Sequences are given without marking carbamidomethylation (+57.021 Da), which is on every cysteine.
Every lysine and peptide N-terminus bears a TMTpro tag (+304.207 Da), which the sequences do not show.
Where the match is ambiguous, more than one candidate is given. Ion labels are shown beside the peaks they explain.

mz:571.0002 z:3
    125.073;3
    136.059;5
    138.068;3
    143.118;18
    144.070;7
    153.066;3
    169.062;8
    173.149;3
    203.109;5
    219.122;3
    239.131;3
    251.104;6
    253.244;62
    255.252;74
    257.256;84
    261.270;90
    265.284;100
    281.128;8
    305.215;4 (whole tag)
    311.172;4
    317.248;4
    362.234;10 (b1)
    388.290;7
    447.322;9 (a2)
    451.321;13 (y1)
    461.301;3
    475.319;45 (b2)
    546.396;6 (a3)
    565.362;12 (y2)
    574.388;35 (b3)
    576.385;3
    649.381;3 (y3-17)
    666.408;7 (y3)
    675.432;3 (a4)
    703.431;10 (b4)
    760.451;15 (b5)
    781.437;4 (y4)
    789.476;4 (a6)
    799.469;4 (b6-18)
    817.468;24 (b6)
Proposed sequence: GLVEGGLDTNK [high]
Mods: only the fixed ones
Formula: C62[13C]14H129N15[15N]4O24
Share of listed intensity explained: 29%
Bonds covered: 10 of 10
Protein: Perilipin-4 (Plin4, A0A3L7HKZ8)
Residues: 148-158
Taxon: Cricetulus griseus

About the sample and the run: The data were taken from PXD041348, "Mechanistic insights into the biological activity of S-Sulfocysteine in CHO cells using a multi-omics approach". The material is from Cricetulus griseus. Sample conditions: run type: fraction series; strain: CHO-K1 GS; material: cells; extract: tryptic peptides, high pH reversed-phase fraction; fraction: fraction 2. Digestion protease: trypsin. Spectrometer: timsTOF Pro.